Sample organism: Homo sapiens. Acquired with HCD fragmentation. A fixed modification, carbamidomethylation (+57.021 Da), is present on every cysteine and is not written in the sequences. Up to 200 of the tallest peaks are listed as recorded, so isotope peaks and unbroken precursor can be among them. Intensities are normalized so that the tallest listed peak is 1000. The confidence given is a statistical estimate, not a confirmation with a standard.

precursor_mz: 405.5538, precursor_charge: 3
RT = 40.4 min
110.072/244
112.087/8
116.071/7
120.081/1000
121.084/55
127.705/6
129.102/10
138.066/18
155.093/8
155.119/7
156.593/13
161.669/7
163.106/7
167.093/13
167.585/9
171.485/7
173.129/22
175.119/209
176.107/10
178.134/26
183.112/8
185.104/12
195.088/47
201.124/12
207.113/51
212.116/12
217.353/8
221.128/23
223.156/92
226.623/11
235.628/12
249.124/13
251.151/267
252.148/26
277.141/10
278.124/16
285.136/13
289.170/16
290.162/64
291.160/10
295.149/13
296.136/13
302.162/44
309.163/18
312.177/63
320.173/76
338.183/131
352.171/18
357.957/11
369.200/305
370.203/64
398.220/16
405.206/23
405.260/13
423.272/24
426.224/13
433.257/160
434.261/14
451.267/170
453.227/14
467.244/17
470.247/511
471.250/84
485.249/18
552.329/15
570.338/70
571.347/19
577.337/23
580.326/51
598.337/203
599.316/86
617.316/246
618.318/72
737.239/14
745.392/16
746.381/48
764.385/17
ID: HLSLFFTGHR
Confidence: high
Molecular formula: C57H83N17O13 | Matched intensity: 87% | Bonds covered: 8 of 9 | Protein: Regulator of G-protein signaling 3 (RGS3, P49796) | Organism: Homo sapiens | Measured neutral mass: 1213.640 Da
Annotated peaks:
- 175.119: y1
- 312.177: y2
- 156.593: y2^2
- 369.200: y3
- 185.104: y3^2
- 470.247: y4
- 235.628: y4^2
- 617.316: y5
- 309.163: y5^2
- 764.385: y6
- 251.151: b2
- 338.183: b3
- 451.267: b4
- 598.337: b5
- 295.149: y2-NH3
- 352.171: y3-NH3
- 226.623: y4-H2O^2
- 746.381: y6-H2O
- 320.173: b3-H2O
- 433.257: b4-H2O
- 580.326: b5-H2O
- 223.156: a2
- 423.272: a4
- 570.338: a5
- 167.093: internal GH-CO
- 173.129: internal LS-CO
- 183.112: internal LS-H2O
- 195.088: internal GH
- 201.124: internal LS
- 221.128: internal FT-CO
- 249.124: internal FT
- 278.124: internal TGH-H2O
- 296.136: internal TGH
- 110.072: H immonium
- 112.087: R-NH3 immonium
- 120.081: F immonium
- 121.084: F immonium+i
- 370.203: y3+i
- 434.261: b4-H2O+i
- 471.250: y4+i
- 571.347: a5+i
- 618.318: y5+i